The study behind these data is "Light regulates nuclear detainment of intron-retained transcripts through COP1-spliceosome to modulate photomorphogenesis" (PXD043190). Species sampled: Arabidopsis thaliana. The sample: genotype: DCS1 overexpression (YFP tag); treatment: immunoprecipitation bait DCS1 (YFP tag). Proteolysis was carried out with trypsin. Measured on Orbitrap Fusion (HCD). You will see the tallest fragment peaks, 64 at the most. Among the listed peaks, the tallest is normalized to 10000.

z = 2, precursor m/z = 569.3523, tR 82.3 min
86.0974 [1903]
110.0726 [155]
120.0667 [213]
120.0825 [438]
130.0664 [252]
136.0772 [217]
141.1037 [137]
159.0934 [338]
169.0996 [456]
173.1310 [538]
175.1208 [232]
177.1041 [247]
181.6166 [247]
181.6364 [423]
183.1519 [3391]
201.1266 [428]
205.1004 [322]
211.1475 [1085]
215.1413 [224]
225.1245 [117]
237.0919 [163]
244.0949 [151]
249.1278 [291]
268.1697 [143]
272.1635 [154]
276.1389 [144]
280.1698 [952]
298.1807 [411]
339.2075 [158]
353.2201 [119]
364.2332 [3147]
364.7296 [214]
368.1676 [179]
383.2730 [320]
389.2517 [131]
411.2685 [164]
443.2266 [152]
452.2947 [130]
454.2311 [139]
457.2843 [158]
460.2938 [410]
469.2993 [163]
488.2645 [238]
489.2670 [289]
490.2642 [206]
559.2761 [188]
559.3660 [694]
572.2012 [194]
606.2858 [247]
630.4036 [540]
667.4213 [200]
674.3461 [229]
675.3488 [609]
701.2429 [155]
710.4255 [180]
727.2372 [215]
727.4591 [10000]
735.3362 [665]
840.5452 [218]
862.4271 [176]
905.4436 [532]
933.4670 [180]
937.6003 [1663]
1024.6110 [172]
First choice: LSPIPAVALTR [99%]
Chemical formula: C52H92N14O14
Calculated mass: 1136.6917 Da
Precursor error: -1.5 ppm
Matched intensity: 75%
Bond coverage: 8 of 10
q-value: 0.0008
Termini: one end was not made by the enzyme
Order not shown by the fragments: L1-S2, L9-T10
Identified fragments: 727.4591: y7 | 183.1519: internal-PI-28 | 364.2332: y7^2+ | 86.0974: imm(L/I) | 937.6003: y9 | 211.1475: internal-PI | 280.1698: b3-18 | 559.3660: y5 | 630.4036: y6 | 173.1310: a2 | 169.0996: internal-PA | 201.1266: b2 | 298.1807: b3 | 460.2938: y4 | 383.2730: a4 | 175.1208: y1 | 215.1413: internal-LT | 840.5452: y8 | 710.4255: y7-17 | 411.2685: b4 | 469.2993: y9^2+ | 339.2075: internal-PAVA | 268.1697: internal-PAV | 141.1037: internal-PA-28 | 389.2517: y3 | 452.2947: internal-PAVAL